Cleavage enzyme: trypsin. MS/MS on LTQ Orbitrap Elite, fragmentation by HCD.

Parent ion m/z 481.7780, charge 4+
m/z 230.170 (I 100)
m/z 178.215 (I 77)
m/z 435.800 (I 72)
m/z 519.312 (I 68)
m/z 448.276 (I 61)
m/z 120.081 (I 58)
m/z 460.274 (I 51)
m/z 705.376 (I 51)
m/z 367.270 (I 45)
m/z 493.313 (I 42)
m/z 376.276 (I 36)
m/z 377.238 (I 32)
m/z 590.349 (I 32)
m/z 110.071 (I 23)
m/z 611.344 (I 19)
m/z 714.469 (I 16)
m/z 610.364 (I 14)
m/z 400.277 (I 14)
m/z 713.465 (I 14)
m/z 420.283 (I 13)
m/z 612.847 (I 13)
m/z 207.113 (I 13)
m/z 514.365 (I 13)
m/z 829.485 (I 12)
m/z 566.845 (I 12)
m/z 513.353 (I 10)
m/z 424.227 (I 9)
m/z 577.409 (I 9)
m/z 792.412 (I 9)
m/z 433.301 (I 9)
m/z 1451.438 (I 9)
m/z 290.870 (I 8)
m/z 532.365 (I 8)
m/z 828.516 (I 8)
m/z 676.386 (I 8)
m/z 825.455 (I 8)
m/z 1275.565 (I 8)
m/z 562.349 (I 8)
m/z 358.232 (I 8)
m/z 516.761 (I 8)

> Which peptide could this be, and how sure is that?
[TMT6plex]-FAAADSFDHK[TMT6plex]K[TMT6plex]
P(correct): 99%

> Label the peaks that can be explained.
230.17 whole tag | 435.80 y3++ | 519.31 b3 | 448.28 b2 | 120.08 imm. F | 705.38 b5 | 367.27 y2++ | 493.31 y4++ | 376.28 y1 | 377.24 b1 | 590.35 b4 | 110.07 imm. H | 610.36 y6++ | 420.28 a2 | 566.85 y5++ | 792.41 b6 | 290.87 y3+++

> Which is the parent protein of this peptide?
Parvalbumin alpha (Pvalb, P32848), residues 19 to 29.

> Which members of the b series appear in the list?
b1, b2, b3, b4, b5 and b6.

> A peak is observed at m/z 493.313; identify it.
Peak m/z 493.313 -> y4++: the last 4 residues (DHKK), charge 2+.

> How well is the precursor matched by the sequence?
That is an error of +0.3 ppm, since the calculated m/z is 481.7778.